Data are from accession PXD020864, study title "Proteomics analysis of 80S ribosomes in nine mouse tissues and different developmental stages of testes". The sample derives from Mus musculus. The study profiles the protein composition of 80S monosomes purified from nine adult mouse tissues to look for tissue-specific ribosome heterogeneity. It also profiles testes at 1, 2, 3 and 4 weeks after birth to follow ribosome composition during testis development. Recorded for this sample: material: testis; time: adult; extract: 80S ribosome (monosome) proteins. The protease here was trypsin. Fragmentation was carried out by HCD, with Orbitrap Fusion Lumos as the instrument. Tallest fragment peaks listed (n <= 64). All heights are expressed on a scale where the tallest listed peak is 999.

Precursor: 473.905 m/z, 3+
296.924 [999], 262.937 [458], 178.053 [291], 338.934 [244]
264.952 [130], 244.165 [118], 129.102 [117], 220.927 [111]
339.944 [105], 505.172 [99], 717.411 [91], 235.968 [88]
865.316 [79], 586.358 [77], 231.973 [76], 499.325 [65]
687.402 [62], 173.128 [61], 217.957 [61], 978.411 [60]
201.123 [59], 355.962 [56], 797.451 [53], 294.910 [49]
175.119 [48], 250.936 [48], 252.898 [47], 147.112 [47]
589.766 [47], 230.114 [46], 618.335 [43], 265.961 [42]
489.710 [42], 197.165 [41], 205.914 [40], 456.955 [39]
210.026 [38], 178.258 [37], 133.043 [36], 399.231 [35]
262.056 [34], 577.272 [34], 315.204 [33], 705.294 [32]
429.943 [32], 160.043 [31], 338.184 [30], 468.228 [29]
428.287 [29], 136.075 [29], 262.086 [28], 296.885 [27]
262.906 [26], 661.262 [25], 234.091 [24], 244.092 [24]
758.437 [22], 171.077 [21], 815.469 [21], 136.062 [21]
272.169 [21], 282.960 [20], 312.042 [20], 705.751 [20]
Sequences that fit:
  C(cam)TGGEVGATSALAPK picked at isotope +1, strong
Formula: C58H99N17O22S
Monoisotopic mass: 1417.6871 Da
Explained intensity: 18%
What each peak is: 147.11: y1, 244.17: y2, 315.20: y3, 428.29: y4, 499.33: y5, 586.36: y6, 687.40: y7, 758.44: y8, 815.47: y9, 262.09: b2, 505.17: b5, 661.26: b7, 129.10: y1-H2O, 797.45: y9-H2O, 399.23: y9-H2O 2+, 133.04: a1, 234.09: a2